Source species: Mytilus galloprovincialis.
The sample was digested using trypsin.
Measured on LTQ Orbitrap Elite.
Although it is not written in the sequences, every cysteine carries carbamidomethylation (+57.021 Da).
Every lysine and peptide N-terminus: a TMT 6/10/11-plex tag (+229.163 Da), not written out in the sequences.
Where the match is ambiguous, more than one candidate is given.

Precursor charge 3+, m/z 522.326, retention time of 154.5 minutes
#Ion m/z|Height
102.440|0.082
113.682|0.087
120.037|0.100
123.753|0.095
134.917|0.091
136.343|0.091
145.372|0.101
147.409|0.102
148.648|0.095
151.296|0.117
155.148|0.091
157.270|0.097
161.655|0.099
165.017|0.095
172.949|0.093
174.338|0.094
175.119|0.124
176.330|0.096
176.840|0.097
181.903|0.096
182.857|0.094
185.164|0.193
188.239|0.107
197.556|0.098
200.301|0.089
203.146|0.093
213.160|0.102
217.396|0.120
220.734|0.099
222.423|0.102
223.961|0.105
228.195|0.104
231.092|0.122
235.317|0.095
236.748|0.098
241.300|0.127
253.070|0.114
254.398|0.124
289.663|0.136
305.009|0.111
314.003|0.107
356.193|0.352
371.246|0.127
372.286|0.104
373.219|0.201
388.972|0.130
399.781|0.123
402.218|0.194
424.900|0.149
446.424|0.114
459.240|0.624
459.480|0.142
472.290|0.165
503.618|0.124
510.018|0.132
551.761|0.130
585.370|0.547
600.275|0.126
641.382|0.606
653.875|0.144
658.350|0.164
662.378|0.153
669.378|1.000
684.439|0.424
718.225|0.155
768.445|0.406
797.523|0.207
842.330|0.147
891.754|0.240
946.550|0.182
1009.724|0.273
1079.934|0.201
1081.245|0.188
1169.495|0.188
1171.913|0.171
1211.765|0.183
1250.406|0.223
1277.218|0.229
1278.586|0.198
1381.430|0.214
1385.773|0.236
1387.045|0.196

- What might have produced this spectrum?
  GDGPIVLVLVPTR - secure

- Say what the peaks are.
  175.119 y1, 356.193 y3-17, 373.219 y3, 402.218 b2, 459.240 b3, 472.290 y4, 585.370 y5, 641.382 a5, 669.378 b5, 684.439 y6, 768.445 b6, 797.523 y7